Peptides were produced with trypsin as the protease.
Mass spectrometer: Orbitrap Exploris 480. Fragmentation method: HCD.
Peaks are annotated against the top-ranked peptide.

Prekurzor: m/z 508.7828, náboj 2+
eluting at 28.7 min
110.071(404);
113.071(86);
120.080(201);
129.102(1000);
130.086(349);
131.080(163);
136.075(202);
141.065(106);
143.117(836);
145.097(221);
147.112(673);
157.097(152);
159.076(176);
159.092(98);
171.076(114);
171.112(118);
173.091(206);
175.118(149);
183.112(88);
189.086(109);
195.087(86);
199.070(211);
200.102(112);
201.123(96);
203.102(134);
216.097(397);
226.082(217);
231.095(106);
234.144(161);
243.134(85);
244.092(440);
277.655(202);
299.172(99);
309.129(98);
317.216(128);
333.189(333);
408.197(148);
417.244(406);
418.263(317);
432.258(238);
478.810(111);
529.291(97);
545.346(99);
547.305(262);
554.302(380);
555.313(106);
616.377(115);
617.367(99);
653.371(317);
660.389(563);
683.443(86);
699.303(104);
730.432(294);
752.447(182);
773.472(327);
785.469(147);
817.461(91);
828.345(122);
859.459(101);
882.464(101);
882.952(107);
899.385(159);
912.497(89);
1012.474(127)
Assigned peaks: 147.112 (y1) | 317.216 (y3) | 418.263 (y4) | 547.305 (y5) | 660.389 (y6) | 773.472 (y7) | 244.092 (b2) | 129.102 (y1-H2O) | 130.086 (y1-NH3) | 201.123 (y4-NH3^2) | 529.291 (y5-H2O) | 226.082 (b2-H2O) | 216.097 (a2)
Putative peptide: NEILETGIK, 99%
Precursor error: -3.9 ppm
Matched intensity: 36%